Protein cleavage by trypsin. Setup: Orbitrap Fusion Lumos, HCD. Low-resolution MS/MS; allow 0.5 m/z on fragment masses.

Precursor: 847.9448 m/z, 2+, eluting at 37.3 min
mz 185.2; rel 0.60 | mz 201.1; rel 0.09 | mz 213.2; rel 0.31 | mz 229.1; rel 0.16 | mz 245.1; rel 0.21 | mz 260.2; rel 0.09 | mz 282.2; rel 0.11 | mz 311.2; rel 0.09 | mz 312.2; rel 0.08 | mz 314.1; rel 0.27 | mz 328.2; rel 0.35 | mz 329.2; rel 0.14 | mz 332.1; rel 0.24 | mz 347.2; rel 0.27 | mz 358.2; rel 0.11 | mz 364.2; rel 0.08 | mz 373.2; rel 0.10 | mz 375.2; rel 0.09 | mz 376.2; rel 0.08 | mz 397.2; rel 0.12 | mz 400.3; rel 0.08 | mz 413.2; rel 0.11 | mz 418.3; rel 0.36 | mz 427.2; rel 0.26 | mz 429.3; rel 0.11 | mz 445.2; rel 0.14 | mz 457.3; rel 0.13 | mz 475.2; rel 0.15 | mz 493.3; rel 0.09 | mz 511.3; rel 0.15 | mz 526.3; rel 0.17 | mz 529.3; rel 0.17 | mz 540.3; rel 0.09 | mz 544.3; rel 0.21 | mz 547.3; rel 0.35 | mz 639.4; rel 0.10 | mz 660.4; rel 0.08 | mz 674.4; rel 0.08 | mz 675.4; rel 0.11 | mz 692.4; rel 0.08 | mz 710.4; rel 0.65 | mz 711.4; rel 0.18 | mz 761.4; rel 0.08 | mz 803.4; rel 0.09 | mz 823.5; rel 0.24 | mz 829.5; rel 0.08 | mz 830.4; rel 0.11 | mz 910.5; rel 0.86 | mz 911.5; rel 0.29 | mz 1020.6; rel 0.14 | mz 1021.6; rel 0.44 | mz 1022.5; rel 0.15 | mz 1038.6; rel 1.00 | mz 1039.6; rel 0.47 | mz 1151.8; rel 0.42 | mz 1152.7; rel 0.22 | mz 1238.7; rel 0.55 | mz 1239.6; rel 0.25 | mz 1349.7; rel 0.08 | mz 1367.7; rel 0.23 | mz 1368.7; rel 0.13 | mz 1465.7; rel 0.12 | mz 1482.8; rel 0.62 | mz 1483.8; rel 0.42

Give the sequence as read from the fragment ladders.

In neutral form, the 2+ precursor at m/z 847.9448 has a mass of 1693.875 Da.

y series (read from the C-terminus; start 19.018, water plus a proton):
y2 260.2: +241.2 = a gap (could be K/Q + L/I, in either order)
y3 347.2: +87.0 = S
y4 418.3: +71.1 = A
y5 547.3: +129.0 = E
y6 710.4: +163.1 = Y
y7 823.5: +113.1 = L/I
y8 910.5: +87.0 = S
y9 1038.6: +128.1 = K/Q
y10 1151.8: +113.2 = L/I
y11 1238.7: +86.9 = S
y12 1367.7: +129.0 = E
y13 1482.8: +115.1 = D
Step from the final y ion to the whole peptide (MH+): 212.1 = a gap (could be D + P, or L/I + V, in either order)

Series: b; read from: N-terminus; start: a proton (1.007):
b2 213.2: +212.2 = a gap (could be D + P, or L/I + V, in either order)
b3 328.2: +115.0 = D
b4 457.3: +129.1 = E
b5 544.3: +87.0 = S

So far the sequence reads <212.2>DESL(K/Q)SLYEAS<241.2>, with masses in place of the unread parts. Mass does not tell L from I, so L stands for either.

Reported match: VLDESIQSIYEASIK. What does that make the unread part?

Gap 212.2 -> VL (212.152)
Gap 241.2 -> IK (241.179)
Peptide mass: 1693.877 Da (calculated).

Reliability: 99%
Fragment matches:
| m/z | ion |
|---|---|
| 185.2 | a2+ |
| 213.2 | b2+ |
| 260.2 | y2+ |
| 328.2 | b3+ |
| 347.2 | y3+ |
| 400.3 | y4-H2O+ |
| 418.3 | y4+ |
| 429.3 | a4+ |
| 457.3 | b4+ |
| 526.3 | b5-H2O+ |
| 529.3 | y5-H2O+ |
| 544.3 | b5+ |
| 547.3 | y5+ |
| 639.4 | b6-H2O+ |
| 692.4 | y6-H2O+ |
| 710.4 | y6+ |
| 711.4 | y6+ isotope |
| 823.5 | y7+ |
| 910.5 | y8+ |
| 911.5 | y8+ isotope |
| 1020.6 | y9-H2O+ |
| 1021.6 | y9-NH3+ |
| 1022.5 | y9-NH3+ isotope |
| 1038.6 | y9+ |
| 1039.6 | y9+ isotope |
| 1151.8 | y10+ |
| 1152.7 | y10+ isotope |
| 1238.7 | y11+ |
| 1239.6 | y11+ isotope |
| 1349.7 | y12-H2O+ |
| 1367.7 | y12+ |
| 1368.7 | y12+ isotope |
| 1465.7 | y13-NH3+ |
| 1482.8 | y13+ |
| 1483.8 | y13+ isotope |